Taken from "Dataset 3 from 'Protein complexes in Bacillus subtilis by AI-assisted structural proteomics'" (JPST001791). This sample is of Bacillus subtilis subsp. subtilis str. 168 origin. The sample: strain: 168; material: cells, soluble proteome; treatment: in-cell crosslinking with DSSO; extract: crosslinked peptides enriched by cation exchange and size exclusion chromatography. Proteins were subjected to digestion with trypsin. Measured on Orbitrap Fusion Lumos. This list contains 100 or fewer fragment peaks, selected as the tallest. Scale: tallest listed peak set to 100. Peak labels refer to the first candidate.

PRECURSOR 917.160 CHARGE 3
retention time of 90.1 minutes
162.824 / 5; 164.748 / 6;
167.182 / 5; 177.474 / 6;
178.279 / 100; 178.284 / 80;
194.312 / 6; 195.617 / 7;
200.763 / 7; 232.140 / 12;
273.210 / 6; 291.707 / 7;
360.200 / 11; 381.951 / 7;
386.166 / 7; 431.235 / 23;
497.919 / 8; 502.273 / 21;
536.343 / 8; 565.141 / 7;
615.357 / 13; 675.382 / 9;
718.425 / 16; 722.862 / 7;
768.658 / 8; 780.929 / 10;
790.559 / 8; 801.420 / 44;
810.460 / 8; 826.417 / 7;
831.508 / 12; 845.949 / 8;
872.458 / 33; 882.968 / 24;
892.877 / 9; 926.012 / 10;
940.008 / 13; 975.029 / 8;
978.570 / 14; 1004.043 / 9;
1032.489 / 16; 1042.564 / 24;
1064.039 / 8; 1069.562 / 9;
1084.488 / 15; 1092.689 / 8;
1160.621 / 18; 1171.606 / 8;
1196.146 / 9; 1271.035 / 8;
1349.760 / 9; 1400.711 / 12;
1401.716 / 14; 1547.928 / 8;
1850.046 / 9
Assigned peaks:
  232.14 y2
  360.20 y3
  431.24 y4
  502.27 y5
  615.36 y6
  675.38 b13++
  718.43 b7
  780.93 b16-H2O++
  801.42 y8
  831.51 b8
  845.95 b17-NH3++
  872.46 y9
  882.97 b18++
  975.03 b20++
  978.57 b9
  1042.56 y11
  1171.61 y12
  1349.76 b13
  1400.71 y15
  1401.72 y15 isotope
Hits:
- HGTPLLVLFGSNLGTAEGIAGELAAQGR (99%)
Formula: C121H197N35O38
Theoretical neutral mass: 2748.4559 Da
Intensity explained: 42%
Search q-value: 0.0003
Protein: Bifunctional cytochrome P450/NADPH--P450 reductase 2 (cypB, O08336)
Protein positions: 482-509
Organism: Bacillus subtilis
Neutral mass: 2748.458 Da
Residues whose order the peaks leave open: H1-V7, G10-L13, G14-A16, G21-E22, G27-R28